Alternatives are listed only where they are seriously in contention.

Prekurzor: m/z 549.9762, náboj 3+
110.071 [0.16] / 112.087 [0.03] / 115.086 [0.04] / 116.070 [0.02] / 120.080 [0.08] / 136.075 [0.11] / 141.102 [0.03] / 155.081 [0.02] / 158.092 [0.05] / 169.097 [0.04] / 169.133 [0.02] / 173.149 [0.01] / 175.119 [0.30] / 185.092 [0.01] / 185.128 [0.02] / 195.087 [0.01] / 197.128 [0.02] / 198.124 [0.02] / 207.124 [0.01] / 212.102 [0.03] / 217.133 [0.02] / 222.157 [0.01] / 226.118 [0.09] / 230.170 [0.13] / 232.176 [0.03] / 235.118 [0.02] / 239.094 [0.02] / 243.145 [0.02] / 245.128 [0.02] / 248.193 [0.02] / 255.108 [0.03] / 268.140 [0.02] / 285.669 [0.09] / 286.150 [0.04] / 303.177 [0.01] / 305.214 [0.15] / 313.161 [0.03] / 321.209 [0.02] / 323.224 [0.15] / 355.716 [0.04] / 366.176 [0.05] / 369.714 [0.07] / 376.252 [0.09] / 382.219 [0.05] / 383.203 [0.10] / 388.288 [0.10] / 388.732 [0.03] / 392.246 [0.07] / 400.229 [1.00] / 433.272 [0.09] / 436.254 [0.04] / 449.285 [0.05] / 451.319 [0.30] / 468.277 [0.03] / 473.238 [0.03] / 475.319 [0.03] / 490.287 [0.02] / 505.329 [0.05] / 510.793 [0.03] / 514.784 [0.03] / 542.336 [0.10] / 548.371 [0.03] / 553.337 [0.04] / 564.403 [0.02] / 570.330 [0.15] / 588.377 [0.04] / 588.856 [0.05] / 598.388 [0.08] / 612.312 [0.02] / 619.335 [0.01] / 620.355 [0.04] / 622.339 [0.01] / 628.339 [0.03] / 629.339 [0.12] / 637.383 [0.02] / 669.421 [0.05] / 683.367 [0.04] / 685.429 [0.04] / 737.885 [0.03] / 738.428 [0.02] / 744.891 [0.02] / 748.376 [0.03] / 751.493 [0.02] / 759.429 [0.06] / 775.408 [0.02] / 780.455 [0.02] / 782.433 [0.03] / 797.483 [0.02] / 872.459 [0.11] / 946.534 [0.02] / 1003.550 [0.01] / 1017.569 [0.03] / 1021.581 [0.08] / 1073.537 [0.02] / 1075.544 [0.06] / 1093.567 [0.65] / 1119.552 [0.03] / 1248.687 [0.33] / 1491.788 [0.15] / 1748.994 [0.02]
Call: (+304.21)-SIDRPFIDPQR
Certainty: 0.99
Also possible: none
PTMs: a TMTpro tag on the N-terminus | Molecular formula: C67[13C]7H119N19[15N]2O21 | Calculated mass: 1646.9065 Da | Explained intensity: 38% | Bond coverage: 9 of 10 | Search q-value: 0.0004 | Species: Mus musculus | Order taken from the database: I7-D8
Assigned peaks: {"175.119": "y1 +R", "303.177": "y2 +Q", "400.229": "y3 +P", "628.339": "y5 +ID", "775.408": "y6 +F", "872.459": "y7 +P", "514.784": "y8++ +R", "392.246": "b1 +(+304.21)-S", "505.329": "b2 +I", "620.355": "b3 +D", "388.732": "b4++ +R", "510.793": "b6++ +PF", "1248.687": "b8 +ID", "158.092": "y1-NH3", "286.150": "y2-NH3", "382.219": "y3-H2O", "383.203": "y3-NH3", "759.429": "b4-NH3", "1003.550": "b6-NH3", "473.238": "internal PFID", "112.087": "immonium R-NH3", "120.080": "immonium F", "305.214": "cleaved tag"}

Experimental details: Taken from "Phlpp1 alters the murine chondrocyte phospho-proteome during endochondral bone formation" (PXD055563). The biological source of the sample is Mus musculus. Recorded for this sample: material: chondrocytes; extract: total protein (unenriched); fraction: 03. Protease used: trypsin. Acquisition was done on Orbitrap Fusion Lumos.